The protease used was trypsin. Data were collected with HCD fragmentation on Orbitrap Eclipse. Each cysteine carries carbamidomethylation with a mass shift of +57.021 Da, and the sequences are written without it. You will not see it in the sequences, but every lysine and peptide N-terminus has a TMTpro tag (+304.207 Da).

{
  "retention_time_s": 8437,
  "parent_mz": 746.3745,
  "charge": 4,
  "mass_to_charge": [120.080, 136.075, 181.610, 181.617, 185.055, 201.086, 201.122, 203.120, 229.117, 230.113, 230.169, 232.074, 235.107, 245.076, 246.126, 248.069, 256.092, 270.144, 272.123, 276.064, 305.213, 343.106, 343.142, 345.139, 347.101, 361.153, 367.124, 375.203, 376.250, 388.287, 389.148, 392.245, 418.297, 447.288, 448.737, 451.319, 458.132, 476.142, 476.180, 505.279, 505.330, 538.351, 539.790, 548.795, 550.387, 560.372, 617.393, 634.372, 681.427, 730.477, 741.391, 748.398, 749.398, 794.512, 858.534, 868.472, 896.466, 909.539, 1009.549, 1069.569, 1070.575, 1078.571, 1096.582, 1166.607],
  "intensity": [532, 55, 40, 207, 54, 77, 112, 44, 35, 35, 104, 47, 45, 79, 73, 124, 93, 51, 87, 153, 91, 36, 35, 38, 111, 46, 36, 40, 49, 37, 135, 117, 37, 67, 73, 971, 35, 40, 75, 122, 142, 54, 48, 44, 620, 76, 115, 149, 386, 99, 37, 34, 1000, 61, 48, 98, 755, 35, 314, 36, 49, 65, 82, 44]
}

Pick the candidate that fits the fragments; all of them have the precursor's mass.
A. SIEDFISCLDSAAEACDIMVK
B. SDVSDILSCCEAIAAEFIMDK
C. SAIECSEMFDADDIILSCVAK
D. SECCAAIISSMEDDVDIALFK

Choice A, SIEDFISCLDSAAEACDIMVK.

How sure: very high, 99%
Annotated peaks: 120.080 [imm(F)], 201.086 [internal AE], 201.122 [internal IS], 229.117 [internal LD], 230.113 [internal SAA], 232.074 [internal AC], 245.076 [internal ED], 248.069 [internal SC], 272.123 [internal AAE], 276.064 [internal CD], 305.213 [intact tag], 343.142 [internal ISC-H2O], 345.139 [internal DSAA], 347.101 [internal ACD], 361.153 [internal ISC], 389.148 [internal CLD], 392.245 [b1], 451.319 [y1], 476.142 [internal EACD], 476.180 [internal SCLD], 505.330 [b2], 550.387 [y2], 634.372 [b3], 681.427 [y3], 749.398 [b4], 794.512 [y4], 868.472 [a5], 896.466 [b5], 909.539 [y5], 1009.549 [b6], 1069.569 [y6], 1078.571 [b7-H2O], 1096.582 [b7]